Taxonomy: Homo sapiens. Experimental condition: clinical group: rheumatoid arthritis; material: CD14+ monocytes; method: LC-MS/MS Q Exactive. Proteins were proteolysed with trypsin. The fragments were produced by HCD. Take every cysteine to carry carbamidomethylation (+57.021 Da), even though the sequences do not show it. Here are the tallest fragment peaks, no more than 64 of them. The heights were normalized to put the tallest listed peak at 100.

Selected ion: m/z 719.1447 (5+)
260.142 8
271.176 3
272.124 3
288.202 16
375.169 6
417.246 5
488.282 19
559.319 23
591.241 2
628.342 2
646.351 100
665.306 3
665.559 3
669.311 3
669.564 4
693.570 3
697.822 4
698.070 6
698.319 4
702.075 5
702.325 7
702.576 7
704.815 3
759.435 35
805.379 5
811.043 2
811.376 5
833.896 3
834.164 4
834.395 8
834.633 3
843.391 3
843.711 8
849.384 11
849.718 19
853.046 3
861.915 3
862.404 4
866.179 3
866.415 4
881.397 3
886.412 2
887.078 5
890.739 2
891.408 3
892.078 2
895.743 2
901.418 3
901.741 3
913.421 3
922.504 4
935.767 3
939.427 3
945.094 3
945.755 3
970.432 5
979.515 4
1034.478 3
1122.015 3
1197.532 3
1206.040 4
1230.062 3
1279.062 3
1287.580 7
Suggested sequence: MKDTDSEEEIREAFRVFDKDGNGYISAAELR (prob. 0.90)
Modified residues: none | Calculated mass: 3590.6947 Da | Mass error: -2.1 ppm | Explained intensity: 53% | Backbone bonds with an ion: 11 of 30 | Precursor neutral mass: 3590.687 Da
Peak labels:
260.142 8 b_2
271.176 3 y_2-NH3
272.124 3 internal AAE
288.202 16 y_2
375.169 6 b_3
417.246 5 y_3
488.282 19 y_4
559.319 23 y_5
591.241 2 b_5
628.342 2 y_6-H2O
646.351 100 y_6
665.306 3 ?
665.559 3 ?
669.311 3 ?
669.564 4 ?
693.570 3 ?
697.822 4 ?
698.070 6 ?
698.319 4 ?
702.075 5 ?
702.325 7 ?
702.576 7 ?
704.815 3 ?
759.435 35 y_7
805.379 5 ?
811.043 2 ?
811.376 5 ?
833.896 3 ?
834.164 4 ?
834.395 8 ?
834.633 3 ?
843.391 3 ?
843.711 8 ?
849.384 11 ?
849.718 19 ?
853.046 3 ?
861.915 3 ?
862.404 4 ?
866.179 3 ?
866.415 4 ?
881.397 3 ?
886.412 2 ?
887.078 5 ?
890.739 2 b_23³⁺
891.408 3 ?
892.078 2 ?
895.743 2 ?
901.418 3 ?
901.741 3 ?
913.421 3 ?
922.504 4 y_8
935.767 3 ?
939.427 3 ?
945.094 3 b_24³⁺
945.755 3 ?
970.432 5 ?
979.515 4 y_9
1034.478 3 ?
1122.015 3 ?
1197.532 3 ?
1206.040 4 ?
1230.062 3 ?
1279.062 3 ?
1287.580 7 ?